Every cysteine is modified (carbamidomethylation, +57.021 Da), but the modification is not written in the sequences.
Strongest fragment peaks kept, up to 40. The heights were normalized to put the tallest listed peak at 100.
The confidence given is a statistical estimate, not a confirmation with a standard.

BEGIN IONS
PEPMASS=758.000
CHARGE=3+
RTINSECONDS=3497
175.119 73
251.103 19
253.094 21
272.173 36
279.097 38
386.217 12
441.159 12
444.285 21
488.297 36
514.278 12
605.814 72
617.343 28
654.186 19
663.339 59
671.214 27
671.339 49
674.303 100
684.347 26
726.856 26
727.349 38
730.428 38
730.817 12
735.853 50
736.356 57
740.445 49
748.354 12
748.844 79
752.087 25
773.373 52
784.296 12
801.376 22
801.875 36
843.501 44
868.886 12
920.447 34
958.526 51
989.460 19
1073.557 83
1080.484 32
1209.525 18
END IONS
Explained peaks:
mz,ion
175.119,y1
272.173,y2
386.217,y3
514.278,y4
674.303,y5
773.373,y6
920.447,y7
1080.484,y8
1209.525,y9
730.817,y11(2+)
868.886,y13(2+)
279.097,b2
251.103,a2
Top candidate: YDEKLYHNECFVCQNPR
Confidence: high, 99%
Molecular formula: C98H142N28O31S2
Calculated mass: 2270.9837 Da
Bond coverage: 12 of 16
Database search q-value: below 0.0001
Protein match: LIM zinc-binding domain-containing protein (NEMVEDRAFT_v1g127058, A7SQ31)
Location: 125-141
Species: Nematostella vectensis
Measured neutral mass: 2270.978 Da
Residues whose order the peaks leave open: Y1-D2, E3-K4, L5-Y6, H7-N8

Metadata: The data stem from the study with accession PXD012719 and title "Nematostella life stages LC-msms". Organism: Nematostella vectensis. The sample was digested using trypsin. Instrument: Q Exactive (fragmentation by HCD).